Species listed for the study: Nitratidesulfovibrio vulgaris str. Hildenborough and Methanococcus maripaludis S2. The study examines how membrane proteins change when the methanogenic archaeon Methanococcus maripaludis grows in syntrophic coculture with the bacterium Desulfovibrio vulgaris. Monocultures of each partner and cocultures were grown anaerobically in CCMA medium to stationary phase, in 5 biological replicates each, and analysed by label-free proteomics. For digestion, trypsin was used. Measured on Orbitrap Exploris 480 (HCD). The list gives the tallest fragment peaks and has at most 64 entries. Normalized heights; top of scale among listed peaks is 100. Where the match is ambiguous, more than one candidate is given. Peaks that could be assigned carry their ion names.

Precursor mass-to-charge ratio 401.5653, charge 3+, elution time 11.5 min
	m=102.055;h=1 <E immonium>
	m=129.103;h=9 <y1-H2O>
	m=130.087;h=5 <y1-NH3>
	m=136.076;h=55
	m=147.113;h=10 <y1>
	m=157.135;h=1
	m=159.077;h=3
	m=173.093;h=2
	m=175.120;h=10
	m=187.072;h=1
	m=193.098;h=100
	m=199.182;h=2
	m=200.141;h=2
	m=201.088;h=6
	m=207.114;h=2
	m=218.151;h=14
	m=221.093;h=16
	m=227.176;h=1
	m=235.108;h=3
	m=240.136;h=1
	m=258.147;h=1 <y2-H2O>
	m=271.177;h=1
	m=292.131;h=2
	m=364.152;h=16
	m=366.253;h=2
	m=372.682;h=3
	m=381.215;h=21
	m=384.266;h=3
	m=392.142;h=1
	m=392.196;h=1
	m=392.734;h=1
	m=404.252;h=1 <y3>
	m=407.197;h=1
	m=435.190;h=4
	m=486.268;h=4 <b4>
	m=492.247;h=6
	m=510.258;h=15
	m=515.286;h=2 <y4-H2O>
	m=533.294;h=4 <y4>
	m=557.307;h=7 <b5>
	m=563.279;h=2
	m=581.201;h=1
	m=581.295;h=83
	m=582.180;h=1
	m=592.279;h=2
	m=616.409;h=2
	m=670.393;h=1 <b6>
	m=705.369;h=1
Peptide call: TRLDALEKEK
ID confidence: very likely
Chemical formula: C51H91N15O18; Calculated monoisotopic mass: 1201.6667 Da; Intensity explained: 11%; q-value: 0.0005; From protein: DUF4124 domain-containing protein (DVU_1265, Q72CL8); Residues: 192-201; Neutral mass: 1201.674 Da; Order not shown by the fragments: T1-D4, K8-E9
Looks chimeric with: GYAEYAK, charge 2, m/z 401.19; its peaks: 218.151: y2 | 221.093: b2 | 292.131: b3 | 381.215: y3 | 510.258: y4 | 581.295: y5